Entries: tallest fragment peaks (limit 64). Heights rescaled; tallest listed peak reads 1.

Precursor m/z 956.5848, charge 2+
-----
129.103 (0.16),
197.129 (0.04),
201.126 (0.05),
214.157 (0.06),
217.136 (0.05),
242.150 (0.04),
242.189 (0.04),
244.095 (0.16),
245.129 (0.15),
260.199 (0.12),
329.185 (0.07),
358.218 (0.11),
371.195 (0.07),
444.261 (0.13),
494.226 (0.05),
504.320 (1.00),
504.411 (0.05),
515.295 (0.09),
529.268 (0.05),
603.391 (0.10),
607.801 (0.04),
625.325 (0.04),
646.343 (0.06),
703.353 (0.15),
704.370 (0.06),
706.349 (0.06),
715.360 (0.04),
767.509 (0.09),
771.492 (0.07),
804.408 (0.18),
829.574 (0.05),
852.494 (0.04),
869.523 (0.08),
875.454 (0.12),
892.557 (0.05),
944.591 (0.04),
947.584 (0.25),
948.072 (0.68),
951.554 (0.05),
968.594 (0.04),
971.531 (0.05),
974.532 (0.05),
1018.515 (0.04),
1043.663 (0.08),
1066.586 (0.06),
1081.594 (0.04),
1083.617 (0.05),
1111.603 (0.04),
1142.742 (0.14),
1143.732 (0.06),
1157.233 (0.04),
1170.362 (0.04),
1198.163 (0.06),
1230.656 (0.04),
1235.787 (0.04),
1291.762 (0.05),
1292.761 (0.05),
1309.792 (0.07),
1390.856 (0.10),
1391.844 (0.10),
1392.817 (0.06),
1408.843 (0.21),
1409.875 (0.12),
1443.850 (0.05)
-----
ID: QLETGLKVVDLLVPFLK
Conf.: 99%
Lower-ranked matches: none found
Chemical formula: C91H154N20O24
Monoisotopic mass: 1911.1445 Da
Bonds covered: 11 of 16
Measured neutral mass: 1911.155 Da
Order not fixed by the main ion series: T4-G5, L6-K7, P14-F15, L16-K17
Ions assigned: y1-H2O = 129.10 | internal-VP = 197.13 | a2 = 214.16 | internal-PF-CO = 217.14 | b2 = 242.15 | y2-H2O = 242.19 | internal-PF = 245.13 | y2 = 260.20 | internal-PFL = 358.22 | b3 = 371.20 | y4 = 504.32 | b5 = 529.27 | y5 = 603.39 | b6-NH3 = 625.33 | y14^2 = 771.49 | y7 = 829.57 | b8-NH3 = 852.49 | b8 = 869.52 | y16^2 = 892.56 | y8 = 944.59 | prec-H2O^2 = 947.58 | prec-NH3^2 = 948.07 | b9-NH3 = 951.55 | b9 = 968.59 | y9 = 1043.66 | b10-NH3 = 1066.59 | b10 = 1083.62 | y10 = 1142.74 | b12-H2O = 1291.76 | b12-NH3 = 1292.76 | b12 = 1309.79 | b13-H2O = 1390.86 | b13-NH3 = 1391.84 | b13 = 1408.84

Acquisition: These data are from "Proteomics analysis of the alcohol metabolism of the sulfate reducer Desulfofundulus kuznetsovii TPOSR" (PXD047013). Organism(s): Desulfofundulus sp. TPOSR. Sample conditions: strain: TPOSR (DSM 110707); genome: GCF_011393055.1; material: cells; treatment: lactate (20 mM) as electron donor; time: mid-exponential phase. For digestion, trypsin was used. The spectra come from Orbitrap Exploris 480, and fragmentation was by HCD.